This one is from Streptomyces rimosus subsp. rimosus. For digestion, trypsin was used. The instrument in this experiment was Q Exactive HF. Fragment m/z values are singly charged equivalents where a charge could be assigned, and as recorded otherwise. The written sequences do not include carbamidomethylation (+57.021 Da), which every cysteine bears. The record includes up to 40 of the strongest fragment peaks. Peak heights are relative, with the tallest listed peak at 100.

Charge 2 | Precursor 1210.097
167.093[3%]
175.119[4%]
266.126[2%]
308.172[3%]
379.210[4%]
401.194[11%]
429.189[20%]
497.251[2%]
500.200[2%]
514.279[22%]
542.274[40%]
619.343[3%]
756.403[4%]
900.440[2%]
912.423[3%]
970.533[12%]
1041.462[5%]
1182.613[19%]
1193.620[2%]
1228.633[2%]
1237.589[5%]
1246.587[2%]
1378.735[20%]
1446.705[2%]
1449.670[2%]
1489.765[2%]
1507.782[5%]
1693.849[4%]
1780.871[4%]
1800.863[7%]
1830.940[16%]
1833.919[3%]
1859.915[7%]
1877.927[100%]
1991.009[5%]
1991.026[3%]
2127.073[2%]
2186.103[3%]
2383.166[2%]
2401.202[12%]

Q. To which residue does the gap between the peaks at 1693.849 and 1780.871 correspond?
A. For a gap of 87.022, the match is serine (S), with residue mass 87.032.

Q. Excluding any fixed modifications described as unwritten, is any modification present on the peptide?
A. None.

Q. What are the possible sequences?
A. YAGHLPSGEEPVPDTLHTLTER - 99%

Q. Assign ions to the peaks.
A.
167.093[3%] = unknown
175.119[4%] = y(1)+
266.126[2%] = int(AGH)
308.172[3%] = int(GHL)
379.210[4%] = int(AGHL)
401.194[11%] = a(4)+
429.189[20%] = b(4)+
497.251[2%] = unknown
500.200[2%] = int(PSGEE)
514.279[22%] = a(5)+
542.274[40%] = b(5)+
619.343[3%] = y(5)+
756.403[4%] = y(6)+
900.440[2%] = unknown
912.423[3%] = b(9)+
970.533[12%] = y(8)+
1041.462[5%] = b(10)+
1182.613[19%] = y(10)+
1193.620[2%] = unknown
1228.633[2%] = unknown
1237.589[5%] = b(12)+
1246.587[2%] = unknown
1378.735[20%] = y(12)+
1446.705[2%] = unknown
1449.670[2%] = b(14)+
1489.765[2%] = y(13)-H2O+
1507.782[5%] = y(13)+
1693.849[4%] = y(15)+
1780.871[4%] = y(16)+
1800.863[7%] = b(17)+
1830.940[16%] = unknown
1833.919[3%] = unknown
1859.915[7%] = y(17)-H2O+
1877.927[100%] = y(17)+
1991.009[5%] = y(18)+
1991.026[3%] = unknown
2127.073[2%] = unknown
2186.103[3%] = unknown
2383.166[2%] = unknown
2401.202[12%] = unknown

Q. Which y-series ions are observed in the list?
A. y1, y5, y6, y8, y10, y12, y13, y15, y16, y17 and y18.

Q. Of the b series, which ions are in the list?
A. b4, b5, b9, b10, b12, b14 and b17.

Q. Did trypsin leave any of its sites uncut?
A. Missed cleavages: none.

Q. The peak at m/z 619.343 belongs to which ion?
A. The peak at m/z 619.343 comes from y(5)+, that is, the last 5 residues (TLTER), charge 1+.